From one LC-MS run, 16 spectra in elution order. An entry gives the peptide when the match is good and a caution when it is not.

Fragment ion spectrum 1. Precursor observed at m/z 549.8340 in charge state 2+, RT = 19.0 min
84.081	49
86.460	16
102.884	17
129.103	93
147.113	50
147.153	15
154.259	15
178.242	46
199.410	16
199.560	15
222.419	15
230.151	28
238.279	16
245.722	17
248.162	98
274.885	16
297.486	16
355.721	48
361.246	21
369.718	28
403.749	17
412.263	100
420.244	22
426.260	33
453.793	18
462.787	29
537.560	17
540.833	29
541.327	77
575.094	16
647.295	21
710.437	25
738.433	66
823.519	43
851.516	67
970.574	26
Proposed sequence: unassigned

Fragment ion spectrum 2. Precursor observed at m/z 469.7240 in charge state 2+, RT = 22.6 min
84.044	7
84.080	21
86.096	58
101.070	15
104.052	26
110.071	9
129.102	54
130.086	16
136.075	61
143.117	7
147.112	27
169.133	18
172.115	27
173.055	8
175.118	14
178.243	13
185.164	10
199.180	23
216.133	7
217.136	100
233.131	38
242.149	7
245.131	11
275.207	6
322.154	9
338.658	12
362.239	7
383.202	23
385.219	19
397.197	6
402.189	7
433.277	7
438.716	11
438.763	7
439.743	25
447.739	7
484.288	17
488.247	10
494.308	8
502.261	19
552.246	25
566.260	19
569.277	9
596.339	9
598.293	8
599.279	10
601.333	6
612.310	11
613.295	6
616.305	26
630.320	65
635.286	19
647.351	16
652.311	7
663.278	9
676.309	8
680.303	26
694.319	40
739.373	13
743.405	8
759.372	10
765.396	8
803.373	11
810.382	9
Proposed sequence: no peptide assigned

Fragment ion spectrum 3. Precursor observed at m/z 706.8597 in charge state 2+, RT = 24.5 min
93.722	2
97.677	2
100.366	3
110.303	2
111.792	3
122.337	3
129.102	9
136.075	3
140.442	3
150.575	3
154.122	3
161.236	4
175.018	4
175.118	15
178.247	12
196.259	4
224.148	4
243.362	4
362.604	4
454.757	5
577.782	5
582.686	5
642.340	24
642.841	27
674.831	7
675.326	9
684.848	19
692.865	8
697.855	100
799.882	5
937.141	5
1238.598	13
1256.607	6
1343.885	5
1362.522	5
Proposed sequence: unknown

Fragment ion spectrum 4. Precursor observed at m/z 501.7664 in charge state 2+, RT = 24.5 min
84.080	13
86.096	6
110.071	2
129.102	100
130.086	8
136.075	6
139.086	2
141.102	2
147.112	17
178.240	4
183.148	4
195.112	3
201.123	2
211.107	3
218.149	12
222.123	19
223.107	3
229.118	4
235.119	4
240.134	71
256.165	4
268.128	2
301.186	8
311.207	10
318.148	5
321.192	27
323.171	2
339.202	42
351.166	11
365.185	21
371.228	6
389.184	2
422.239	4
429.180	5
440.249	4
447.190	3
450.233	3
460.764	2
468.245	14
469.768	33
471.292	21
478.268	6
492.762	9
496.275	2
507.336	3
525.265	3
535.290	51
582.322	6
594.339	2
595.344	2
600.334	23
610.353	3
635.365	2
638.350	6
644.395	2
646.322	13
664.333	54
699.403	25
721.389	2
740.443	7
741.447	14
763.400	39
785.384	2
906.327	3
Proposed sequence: (pyro)-QKVEGIM(ox)AK - high
Cleavages seen: 7 of 8
Annotation: imm. K-NH3 (84.08); imm. L/I (86.10); y1-H2O (129.10); y1-NH3 (130.09); y1 (147.11); y2-NH3 (201.12); int VE-H2O (211.11); y2 (218.15); b2-H2O (222.12); b2-NH3 (223.11); int VE (229.12); b2 (240.13); y3-CH4SO (301.19); a3 (311.21); int GIM(ox) (318.15); b3-H2O (321.19); b3 (339.20); y3 (365.19); int GIM(ox)A (389.18); a4 (440.25); int EGIM(ox) (447.19); b4-H2O (450.23); b4 (468.25); precursor-CH4SO++ (469.77); y5-CH4SO (471.29); y4 (478.27); precursor-H2O++ (492.76); b5 (525.27); y5 (535.29); y6-CH4SO (600.33); a6 (610.35); b6 (638.35); y6-H2O (646.32); y6 (664.33); y7-CH4SO (699.40); b7-CH4SO (721.39); y7 (763.40); b7 (785.38)

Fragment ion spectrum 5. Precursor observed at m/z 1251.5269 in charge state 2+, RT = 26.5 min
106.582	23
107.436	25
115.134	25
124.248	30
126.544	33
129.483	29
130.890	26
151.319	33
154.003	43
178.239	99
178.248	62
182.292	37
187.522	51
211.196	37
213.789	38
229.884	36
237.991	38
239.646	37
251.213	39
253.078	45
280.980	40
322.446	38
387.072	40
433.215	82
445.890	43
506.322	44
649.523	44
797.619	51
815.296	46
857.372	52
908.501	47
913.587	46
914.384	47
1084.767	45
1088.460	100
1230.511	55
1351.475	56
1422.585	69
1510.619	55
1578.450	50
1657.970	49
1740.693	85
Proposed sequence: not identified

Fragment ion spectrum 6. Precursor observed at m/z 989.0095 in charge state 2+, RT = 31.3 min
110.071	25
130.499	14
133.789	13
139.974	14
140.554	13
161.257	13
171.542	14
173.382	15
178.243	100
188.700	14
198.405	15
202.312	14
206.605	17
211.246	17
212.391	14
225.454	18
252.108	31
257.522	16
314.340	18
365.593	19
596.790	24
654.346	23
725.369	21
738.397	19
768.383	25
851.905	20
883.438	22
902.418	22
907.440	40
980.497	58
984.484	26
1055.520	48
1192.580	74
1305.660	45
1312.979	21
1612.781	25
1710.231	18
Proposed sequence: LTLDGATIHATSAHGLENR - fairly high
Cleavages seen: 6 of 18
Annotation: imm. H (110.07); y11++ (596.79); b7-H2O (654.35); y6 (725.37); y8 (883.44); precursor-NH3++ (980.50); y9 (984.48); y10 (1055.52); y11 (1192.58); y12 (1305.66)

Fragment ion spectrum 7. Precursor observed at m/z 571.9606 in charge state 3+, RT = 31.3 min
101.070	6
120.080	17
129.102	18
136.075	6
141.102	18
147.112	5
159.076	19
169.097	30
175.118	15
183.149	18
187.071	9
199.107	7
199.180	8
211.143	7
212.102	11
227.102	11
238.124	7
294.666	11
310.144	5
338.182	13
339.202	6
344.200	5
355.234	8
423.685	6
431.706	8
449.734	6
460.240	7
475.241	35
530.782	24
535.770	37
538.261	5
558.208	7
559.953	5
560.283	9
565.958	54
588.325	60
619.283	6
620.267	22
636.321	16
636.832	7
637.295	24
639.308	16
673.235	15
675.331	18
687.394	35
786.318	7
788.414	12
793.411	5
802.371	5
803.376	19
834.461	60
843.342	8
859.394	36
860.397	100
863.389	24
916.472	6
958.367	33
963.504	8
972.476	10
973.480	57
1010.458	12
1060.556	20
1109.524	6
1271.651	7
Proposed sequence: QEGKPNPEFVLHYR - high
Cleavages seen: 10 of 13
Annotation: a1 (101.07); imm. F (120.08); imm. Y (136.08); int EG-CO (159.08); y1 (175.12); int EG (187.07); int PE-CO (199.11); int PN (212.10); int PE (227.10); y3++ (238.12); y4++ (294.67); y2 (338.18); y5++ (344.20); b8-H2O++ (431.71); y3 (475.24); y8++ (530.78); precursor-H2O+++ (565.96); y4 (588.33); b6-NH3 (637.30); y5 (687.39); y13++ (793.41); y6 (834.46); b8-NH3 (863.39); y7 (963.50); b9-NH3 (1010.46); y8 (1060.56); b10-NH3 (1109.52); y10 (1271.65)
Likely interfering peptide: ILQLGGTPESK/2 at m/z 571.82, with y1 (147.11); b3 (355.23); y4 (460.24); y7 (675.33); y8 (788.41); y9 (916.47)

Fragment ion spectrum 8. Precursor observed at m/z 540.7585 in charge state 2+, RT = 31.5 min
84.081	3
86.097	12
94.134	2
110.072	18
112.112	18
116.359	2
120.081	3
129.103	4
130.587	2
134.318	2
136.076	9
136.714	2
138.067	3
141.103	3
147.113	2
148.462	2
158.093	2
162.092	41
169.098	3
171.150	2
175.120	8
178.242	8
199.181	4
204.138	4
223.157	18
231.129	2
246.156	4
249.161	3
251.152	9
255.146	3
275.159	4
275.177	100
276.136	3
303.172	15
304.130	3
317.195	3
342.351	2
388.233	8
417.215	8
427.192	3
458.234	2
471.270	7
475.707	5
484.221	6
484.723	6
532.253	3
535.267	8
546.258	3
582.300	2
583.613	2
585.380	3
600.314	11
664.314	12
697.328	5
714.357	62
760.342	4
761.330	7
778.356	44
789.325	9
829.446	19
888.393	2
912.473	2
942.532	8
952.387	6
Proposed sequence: unidentified

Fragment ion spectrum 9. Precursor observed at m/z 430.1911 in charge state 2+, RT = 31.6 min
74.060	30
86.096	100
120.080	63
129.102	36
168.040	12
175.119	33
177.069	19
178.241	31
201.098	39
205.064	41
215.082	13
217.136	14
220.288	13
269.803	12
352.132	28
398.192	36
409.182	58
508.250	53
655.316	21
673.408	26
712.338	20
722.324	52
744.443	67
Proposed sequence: unidentified

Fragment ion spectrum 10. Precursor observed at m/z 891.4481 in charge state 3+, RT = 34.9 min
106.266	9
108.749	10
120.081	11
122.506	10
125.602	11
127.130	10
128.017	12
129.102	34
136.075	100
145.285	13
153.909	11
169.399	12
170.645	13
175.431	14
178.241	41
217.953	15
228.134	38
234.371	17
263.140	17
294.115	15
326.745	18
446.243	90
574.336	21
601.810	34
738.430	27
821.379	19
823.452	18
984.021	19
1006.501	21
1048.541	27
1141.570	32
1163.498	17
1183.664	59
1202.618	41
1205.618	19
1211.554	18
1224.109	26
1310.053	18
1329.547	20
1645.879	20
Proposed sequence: GGIYGEMGYVYNGKPVYLHKPMAK - low; or GGLYGEMGYVYNGKPVYLHKPMAK - low
Annotation (best match): y1-H2O (129.10); imm. Y (136.08); b3 (228.13); int YV (263.14); y4 (446.24); y5 (574.34); int PVYLHK (738.43); y14++ (823.45); y18++ (1048.54); y20++ (1141.57); y10 (1183.66); y14 (1645.88)

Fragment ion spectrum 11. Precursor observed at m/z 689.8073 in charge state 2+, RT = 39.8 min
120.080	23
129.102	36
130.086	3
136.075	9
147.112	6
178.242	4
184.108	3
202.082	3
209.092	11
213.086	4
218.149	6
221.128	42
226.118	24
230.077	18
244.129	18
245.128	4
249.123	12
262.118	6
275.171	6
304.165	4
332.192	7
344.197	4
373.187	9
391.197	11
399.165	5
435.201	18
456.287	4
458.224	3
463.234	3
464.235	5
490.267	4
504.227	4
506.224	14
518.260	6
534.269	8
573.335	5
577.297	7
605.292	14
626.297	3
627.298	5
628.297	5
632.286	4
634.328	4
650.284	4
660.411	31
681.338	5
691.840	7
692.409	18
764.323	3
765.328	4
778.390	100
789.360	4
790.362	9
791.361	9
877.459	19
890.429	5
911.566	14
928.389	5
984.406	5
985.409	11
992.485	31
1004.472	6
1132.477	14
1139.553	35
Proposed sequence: DNFNVYYMGQK - fairly high
Cleavages seen: 7 of 10
Annotation: imm. F (120.08); y1-H2O (129.10); y1-NH3 (130.09); imm. Y (136.08); y1 (147.11); a2 (202.08); b2 (230.08); y2 (275.17); y3 (332.19); y4 (463.23); y5 (626.30); y6 (789.36)

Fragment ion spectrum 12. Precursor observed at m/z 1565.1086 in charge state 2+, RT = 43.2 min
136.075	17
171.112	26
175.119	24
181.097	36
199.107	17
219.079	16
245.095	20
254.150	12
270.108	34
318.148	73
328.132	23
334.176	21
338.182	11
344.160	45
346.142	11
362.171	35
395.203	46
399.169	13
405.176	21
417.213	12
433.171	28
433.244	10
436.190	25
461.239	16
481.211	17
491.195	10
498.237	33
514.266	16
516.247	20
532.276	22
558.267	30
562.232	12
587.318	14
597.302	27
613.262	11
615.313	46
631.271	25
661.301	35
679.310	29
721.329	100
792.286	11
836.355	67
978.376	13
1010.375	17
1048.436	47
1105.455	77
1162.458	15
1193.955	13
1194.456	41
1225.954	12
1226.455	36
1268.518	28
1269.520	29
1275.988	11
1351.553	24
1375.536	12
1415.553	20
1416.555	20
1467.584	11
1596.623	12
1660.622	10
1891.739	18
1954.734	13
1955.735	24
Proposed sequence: no reliable match

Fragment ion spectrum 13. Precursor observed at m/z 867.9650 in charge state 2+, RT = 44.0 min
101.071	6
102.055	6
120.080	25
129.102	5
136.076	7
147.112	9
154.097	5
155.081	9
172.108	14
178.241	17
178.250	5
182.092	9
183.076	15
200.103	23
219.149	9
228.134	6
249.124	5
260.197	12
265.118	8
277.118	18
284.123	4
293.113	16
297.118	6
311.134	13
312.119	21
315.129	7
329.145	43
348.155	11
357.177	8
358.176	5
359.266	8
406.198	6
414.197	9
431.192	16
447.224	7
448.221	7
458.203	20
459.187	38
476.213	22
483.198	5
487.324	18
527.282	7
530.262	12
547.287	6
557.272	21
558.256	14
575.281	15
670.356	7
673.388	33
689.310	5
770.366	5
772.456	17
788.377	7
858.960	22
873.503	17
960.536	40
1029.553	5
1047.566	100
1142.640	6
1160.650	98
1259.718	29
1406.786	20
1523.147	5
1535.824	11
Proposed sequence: QAEFVISSTVGEQVIK - high
Cleavages seen: 13 of 15
Annotation: a1 (101.07); imm. E (102.06); imm. F (120.08); y1-H2O (129.10); y1 (147.11); a2 (172.11); b2-H2O (182.09); b2-NH3 (183.08); b2 (200.10); int QV (228.13); int EF-CO (249.12); y2 (260.20); int EF (277.12); int GEQ-H2O (297.12); b3-H2O (311.13); b3-NH3 (312.12); int GEQ (315.13); b3 (329.15); int AEF (348.16); int EQV (357.18); y3 (359.27); int VGEQ (414.20); int AEFV (447.22); a4 (448.22); b4-H2O (458.20); b4-NH3 (459.19); b4 (476.21); y4 (487.32); a5 (547.29); b5-H2O (557.27); b5-NH3 (558.26); b5 (575.28); b6-H2O (670.36); y6 (673.39); y7 (772.46); precursor-H2O++ (858.96); y8 (873.50); y9 (960.54); y10-H2O (1029.55); y10 (1047.57); y11-H2O (1142.64); y11 (1160.65); y12 (1259.72); y13 (1406.79); y14 (1535.82)

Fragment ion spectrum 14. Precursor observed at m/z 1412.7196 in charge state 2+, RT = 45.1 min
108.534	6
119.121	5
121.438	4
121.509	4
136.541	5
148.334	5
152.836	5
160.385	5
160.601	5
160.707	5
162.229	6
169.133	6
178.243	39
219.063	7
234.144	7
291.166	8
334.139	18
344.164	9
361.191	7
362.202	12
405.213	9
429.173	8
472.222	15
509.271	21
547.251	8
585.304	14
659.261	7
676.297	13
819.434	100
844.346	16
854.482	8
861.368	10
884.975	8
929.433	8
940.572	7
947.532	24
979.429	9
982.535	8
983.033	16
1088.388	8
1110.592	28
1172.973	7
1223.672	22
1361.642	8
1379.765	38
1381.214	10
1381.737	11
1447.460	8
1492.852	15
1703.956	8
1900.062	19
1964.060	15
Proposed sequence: FADVNEGQPVM(ox)QIGVLYKPNVFAGSK - high
Cleavages seen: 14 of 25
Annotation: y2 (234.14); y3 (291.17); b3 (334.14); int PVM(ox) (344.16); y4 (362.20); int NEGQ (429.17); int QPVM(ox) (472.22); y5 (509.27); b5 (547.25); int PVM(ox)QI (585.30); b6-NH3 (659.26); b6 (676.30); y8 (819.43); b8-NH3 (844.35); b8 (861.37); y9 (947.53); y18++ (982.54); y18++ iso1 (983.03); y10 (1110.59); y11 (1223.67); y13 (1379.77); y14 (1492.85); y16-CH4SO (1703.96); y18-CH4SO (1900.06); y18 (1964.06)

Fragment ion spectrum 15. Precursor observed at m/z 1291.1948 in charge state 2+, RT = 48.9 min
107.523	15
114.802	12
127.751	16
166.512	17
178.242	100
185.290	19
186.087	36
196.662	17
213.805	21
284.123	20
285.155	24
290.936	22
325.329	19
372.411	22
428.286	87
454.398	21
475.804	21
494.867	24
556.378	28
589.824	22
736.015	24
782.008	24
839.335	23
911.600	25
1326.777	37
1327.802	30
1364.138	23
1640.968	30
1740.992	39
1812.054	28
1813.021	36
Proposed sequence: not identified

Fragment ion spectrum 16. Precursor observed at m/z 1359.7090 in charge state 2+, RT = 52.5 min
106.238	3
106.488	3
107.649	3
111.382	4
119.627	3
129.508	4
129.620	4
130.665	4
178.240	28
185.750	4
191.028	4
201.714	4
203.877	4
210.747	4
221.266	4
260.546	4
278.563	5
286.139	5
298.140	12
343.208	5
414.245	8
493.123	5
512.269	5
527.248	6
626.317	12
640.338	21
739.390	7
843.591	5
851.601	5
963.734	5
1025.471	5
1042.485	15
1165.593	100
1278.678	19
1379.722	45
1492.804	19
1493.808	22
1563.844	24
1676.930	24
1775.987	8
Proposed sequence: IGDMPAETQVLALTIPANTAAPEAPAR - fairly high
Cleavages seen: 11 of 26
Annotation: b3 (286.14); int PAE (298.14); y3 (343.21); y4 (414.25); int PAETQ (527.25); int PAETQV (626.32); y6 (640.34); b10 (1042.49); y12 (1165.59); y13 (1278.68); y14 (1379.72); y15 (1492.80); y15 iso1 (1493.81); y16 (1563.84); y17 (1676.93); y18 (1775.99)

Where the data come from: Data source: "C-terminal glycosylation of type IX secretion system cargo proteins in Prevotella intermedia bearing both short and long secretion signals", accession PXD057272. The sample is from Prevotella intermedia ATCC 25611 = DSM 20706. Experimental condition: strain: ATCC 25611; medium: brain-heart infusion and tryptic soy broth with hemin, vitamin K and cysteine; time: 24 h growth. Proteins were subjected to digestion with trypsin. How were the spectra acquired? On Orbitrap Fusion Lumos, using HCD.